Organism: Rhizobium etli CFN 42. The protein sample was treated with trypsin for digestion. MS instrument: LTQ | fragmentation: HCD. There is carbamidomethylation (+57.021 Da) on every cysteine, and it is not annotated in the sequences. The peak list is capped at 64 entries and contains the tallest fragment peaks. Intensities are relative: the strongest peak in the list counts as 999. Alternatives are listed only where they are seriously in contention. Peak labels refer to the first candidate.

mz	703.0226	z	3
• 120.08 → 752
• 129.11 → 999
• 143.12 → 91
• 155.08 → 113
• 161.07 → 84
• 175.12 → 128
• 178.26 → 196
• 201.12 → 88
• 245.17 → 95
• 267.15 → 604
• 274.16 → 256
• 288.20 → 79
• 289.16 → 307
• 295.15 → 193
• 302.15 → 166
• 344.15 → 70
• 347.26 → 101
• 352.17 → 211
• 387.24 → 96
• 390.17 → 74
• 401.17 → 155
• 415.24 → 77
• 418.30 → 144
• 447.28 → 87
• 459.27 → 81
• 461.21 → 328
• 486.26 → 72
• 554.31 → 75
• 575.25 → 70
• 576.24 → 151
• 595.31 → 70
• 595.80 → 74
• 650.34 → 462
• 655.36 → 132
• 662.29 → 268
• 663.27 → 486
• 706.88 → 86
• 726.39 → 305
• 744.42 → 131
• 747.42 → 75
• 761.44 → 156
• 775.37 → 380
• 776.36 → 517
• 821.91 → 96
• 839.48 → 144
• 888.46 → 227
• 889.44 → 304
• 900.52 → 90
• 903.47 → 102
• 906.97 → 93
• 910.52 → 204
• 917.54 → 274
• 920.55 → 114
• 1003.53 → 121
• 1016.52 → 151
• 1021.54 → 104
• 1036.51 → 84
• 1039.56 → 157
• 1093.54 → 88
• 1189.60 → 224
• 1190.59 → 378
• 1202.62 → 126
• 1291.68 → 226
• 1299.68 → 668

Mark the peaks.
120.08 = Imm-F; 175.12 = y1; 267.15 = a2; 288.20 = y2; 295.15 = b2; 344.15 = IDD internal; 352.17 = b3; 390.17 = PYE internal; 401.17 = GIDD internal; 554.31 = y4; 650.34 = y11 2+; 655.36 = y5; 706.88 = y12 2+; 726.39 = y6; 821.91 = y14 2+; 839.48 = y7; 906.97 = y16 2+; 910.52 = y8; 1021.54 = y9-H2O; 1039.56 = y9; 1202.62 = y10; 1299.68 = y11

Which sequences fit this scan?
FFGIDDLPYEAIATHELR (prob. 99%)

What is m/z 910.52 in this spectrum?
m/z 910.52 is y8: the last 8 residues (AIATHELR), charge 1+.

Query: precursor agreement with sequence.
Theoretical m/z = 703.0213, thus error = +1.8 ppm.

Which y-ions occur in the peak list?
y1, y2, y4, y5, y6, y7, y8, y9, y10, y11, y12, y14 and y16.